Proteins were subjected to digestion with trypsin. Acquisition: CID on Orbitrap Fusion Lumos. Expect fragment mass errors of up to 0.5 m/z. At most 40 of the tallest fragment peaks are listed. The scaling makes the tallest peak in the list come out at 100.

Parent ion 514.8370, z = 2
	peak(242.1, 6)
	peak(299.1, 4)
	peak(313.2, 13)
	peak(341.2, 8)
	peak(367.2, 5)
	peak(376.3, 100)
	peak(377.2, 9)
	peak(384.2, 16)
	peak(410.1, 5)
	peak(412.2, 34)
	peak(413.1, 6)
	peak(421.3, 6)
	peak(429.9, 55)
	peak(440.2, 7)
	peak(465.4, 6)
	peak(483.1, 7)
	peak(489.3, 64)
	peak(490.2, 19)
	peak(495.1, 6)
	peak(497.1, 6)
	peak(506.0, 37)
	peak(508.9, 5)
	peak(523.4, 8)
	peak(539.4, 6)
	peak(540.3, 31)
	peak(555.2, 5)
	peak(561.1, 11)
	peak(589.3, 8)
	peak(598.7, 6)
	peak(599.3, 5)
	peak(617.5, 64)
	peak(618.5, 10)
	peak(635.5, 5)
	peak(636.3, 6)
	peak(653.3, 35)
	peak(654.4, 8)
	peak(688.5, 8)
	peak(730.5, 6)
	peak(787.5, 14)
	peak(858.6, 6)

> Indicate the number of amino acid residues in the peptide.
8 amino acid residues.

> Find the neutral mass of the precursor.
By the relation M = (m/z − 1.00728) × 2, M is 1027.659 Da.

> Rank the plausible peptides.
VAAGLQIK[TMT6plex] (0.99)

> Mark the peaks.
376.3 [y(1) +K[TMT6plex]]; 489.3 [y(2) +I]; 617.5 [y(3) +Q]; 730.5 [y(4) +L]; 787.5 [y(5) +G]; 858.6 [y(6) +A]; 429.9 [y(6)^2]; 465.4 [y(7)^2 +A]; 242.1 [b(3) +VAA]; 299.1 [b(4) +G]; 412.2 [b(5) +L]; 540.3 [b(6) +Q]; 653.3 [b(7) +I]; 599.3 [y(3)-H2O]; 523.4 [b(6)-NH3]; 635.5 [b(7)-H2O]; 636.3 [b(7)-NH3]; 384.2 [a(5)]; 506.0 [prec-H2O^2]; 377.2 [y(1) 13C]; 413.1 [b(5) 13C]; 490.2 [y(2) 13C]; 618.5 [y(3) 13C]; 654.4 [b(7) 13C]

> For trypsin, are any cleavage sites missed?
No missed sites.

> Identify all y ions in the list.
y1, y2, y3, y4, y5, y6 and y7.